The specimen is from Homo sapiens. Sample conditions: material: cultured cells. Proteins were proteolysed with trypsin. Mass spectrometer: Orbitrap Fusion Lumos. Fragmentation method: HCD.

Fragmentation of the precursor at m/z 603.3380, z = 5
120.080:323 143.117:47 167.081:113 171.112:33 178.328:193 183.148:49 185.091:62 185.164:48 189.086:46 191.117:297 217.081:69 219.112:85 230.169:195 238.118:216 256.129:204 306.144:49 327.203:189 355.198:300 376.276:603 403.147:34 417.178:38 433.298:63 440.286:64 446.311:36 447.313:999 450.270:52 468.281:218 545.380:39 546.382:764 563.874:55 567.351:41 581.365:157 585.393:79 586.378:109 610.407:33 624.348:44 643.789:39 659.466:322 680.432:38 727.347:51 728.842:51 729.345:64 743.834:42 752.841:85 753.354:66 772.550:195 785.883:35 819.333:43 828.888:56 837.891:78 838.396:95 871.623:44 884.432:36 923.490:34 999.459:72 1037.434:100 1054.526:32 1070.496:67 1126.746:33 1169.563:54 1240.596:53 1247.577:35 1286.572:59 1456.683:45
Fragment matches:
ion	m/z
y1	376.276
y2	447.313
y3	546.382
y4	659.466
y5	772.550
y6	871.623
y9	1126.746
y9++	563.874
b2	219.112
b3	306.144
b9	1037.434
b11	1247.577
b13++	752.841
b15++	837.891
b4-H2O	417.178
b13-H2O++	743.834
b15-H2O++	828.888
a2	191.117
LG-CO internal	143.117
PS-H2O internal	167.081
LG internal	171.112
PS internal	185.091
SE-CO internal	189.086
SE internal	217.081
PSA-H2O internal	238.118
PSA internal	256.129
VPSA internal	355.198
SEAD internal	403.147
PSAVL internal	468.281
PSAVLI internal	581.365
Imm-F	120.080
tag ion	230.169
b15++ M+1	838.396
Sequence: AFSEADMERPLQELGLVPSAVLIVAK(tmt)
Confidence in the match: 99%
Molecular formula: C133[13C]4H227N32[15N]O40S; Calculated monoisotopic mass: 3011.6568 Da; Precursor mass error: -1.1 ppm; Share of listed intensity explained: 76%; From protein: UBX domain-containing protein 1 (UBXN1, Q04323); Taxon: Homo sapiens; Neutral mass: 3011.654 Da; Order not shown by the fragments: A1-F2, E4-R9, P10-L11, Q12-E13, L14-G15, L16-V17, P18-A20